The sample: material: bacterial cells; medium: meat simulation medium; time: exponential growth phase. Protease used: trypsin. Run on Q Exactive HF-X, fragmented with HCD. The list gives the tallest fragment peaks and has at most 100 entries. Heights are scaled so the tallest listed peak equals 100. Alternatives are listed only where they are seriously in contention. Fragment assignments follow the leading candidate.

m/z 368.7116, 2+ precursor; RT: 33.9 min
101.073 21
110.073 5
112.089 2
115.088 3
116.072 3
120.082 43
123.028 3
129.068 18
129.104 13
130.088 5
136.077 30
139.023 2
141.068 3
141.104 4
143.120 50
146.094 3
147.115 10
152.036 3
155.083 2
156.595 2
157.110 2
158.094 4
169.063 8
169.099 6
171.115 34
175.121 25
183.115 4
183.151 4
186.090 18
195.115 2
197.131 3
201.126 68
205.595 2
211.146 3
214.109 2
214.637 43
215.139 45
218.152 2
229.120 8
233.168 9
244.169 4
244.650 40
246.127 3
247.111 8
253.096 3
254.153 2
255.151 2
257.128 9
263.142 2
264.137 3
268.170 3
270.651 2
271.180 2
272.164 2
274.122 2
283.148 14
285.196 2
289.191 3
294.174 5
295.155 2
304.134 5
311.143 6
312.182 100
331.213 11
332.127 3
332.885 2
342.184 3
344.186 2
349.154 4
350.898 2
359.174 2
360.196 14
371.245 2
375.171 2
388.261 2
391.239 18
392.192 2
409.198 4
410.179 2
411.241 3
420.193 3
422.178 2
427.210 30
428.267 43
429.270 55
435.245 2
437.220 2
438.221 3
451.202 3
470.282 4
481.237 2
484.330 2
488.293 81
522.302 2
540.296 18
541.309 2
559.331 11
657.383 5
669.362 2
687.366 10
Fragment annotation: [(147.12, "y1 +K"), (218.15, "y2 +A"), (289.19, "y3 +A"), (388.26, "y4 +V"), (186.09, "b2 +QG"), (349.15, "b3 +Y"), (129.10, "y1-H2O"), (130.09, "y1-NH3"), (201.13, "y2-NH3"), (271.18, "y3-H2O"), (272.16, "y3-NH3"), (169.06, "b2-NH3"), (332.13, "b3-NH3"), (101.07, "a1"), (158.09, "a2"), (360.20, "precursor-NH3^2"), (136.08, "imm. Y")]
Potential peptides:
- QGYVAAK: fairly high, 90%
Mods: none; Molecular formula: C33H53N9O10; Bonds covered: 5 of 6; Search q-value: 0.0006; From protein: UDP-N-acetylmuramoylalanine--D-glutamate ligase (murD, A0A1D2LHU6); Taxon: Brochothrix thermosphacta; Measured neutral mass: 735.409 Da; Residues whose order the peaks leave open: Q1-G2